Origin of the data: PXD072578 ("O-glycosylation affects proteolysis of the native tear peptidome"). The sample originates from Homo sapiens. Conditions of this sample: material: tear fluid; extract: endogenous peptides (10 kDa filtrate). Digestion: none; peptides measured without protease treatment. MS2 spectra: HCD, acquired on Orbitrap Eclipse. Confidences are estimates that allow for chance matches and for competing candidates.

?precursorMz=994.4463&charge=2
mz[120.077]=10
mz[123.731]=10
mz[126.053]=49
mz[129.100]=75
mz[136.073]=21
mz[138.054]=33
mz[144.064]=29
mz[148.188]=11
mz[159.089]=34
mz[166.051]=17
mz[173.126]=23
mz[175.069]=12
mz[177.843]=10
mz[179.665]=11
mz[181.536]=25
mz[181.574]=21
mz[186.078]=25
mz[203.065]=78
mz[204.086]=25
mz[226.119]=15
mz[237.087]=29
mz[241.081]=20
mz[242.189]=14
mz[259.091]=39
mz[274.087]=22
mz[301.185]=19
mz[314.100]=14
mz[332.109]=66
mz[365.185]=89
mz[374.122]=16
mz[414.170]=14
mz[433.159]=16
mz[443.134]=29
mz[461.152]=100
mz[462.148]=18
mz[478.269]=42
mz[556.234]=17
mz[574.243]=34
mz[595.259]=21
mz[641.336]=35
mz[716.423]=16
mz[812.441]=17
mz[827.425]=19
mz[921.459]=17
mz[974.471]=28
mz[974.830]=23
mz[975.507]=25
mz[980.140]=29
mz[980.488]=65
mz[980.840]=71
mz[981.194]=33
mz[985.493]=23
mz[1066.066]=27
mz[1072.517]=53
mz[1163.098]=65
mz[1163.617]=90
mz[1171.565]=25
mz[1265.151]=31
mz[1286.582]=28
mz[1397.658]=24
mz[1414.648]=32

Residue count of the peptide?
The peptide has 17 residues.

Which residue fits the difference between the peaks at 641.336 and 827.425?
A difference of 186.089 is observed; it matches tryptophan (W), residue mass 186.079.

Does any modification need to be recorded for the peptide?
The answer is yes: oxidation on M17.

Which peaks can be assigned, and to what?
* 166.051 = y1 +M(+15.99)
* 237.087 = y2 +A
* 365.185 = y3 +K
* 478.269 = y4 +L
* 641.336 = y5 +Y
* 827.425 = y6 +W
* 985.493 = y8 +GT
* 1072.517 = y9 +S
* 1171.565 = y10 +V
* 1414.648 = y12 +QD
* 203.065 = b2 +SD
* 332.109 = b3 +E
* 461.152 = b4 +E
* 574.243 = b5 +I
* 301.185 = y3-CH4SO
* 1397.658 = y12-NH3
* 314.100 = b3-H2O
* 443.134 = b4-H2O
* 556.234 = b5-H2O
* 175.069 = a2
* 433.159 = a4
* 241.081 = EE-H2O internal
* 259.091 = EE internal
* 374.122 = DEE internal
* 136.073 = imm Y
* 159.089 = imm W

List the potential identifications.
SDEEIQDVSGTWYLKAM(+15.99) (firm, 99%)

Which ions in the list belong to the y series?
y1, y2, y3, y4, y5, y6, y8, y9, y10 and y12.

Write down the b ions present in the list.
b2, b3, b4 and b5.

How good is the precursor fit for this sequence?
Referenced to the computed m/z of 994.4513, the error is -5.0 ppm.

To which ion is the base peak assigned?
Assignment for m/z 461.152: b4, i.e. the first 4 residues (SDEE), charge 1+.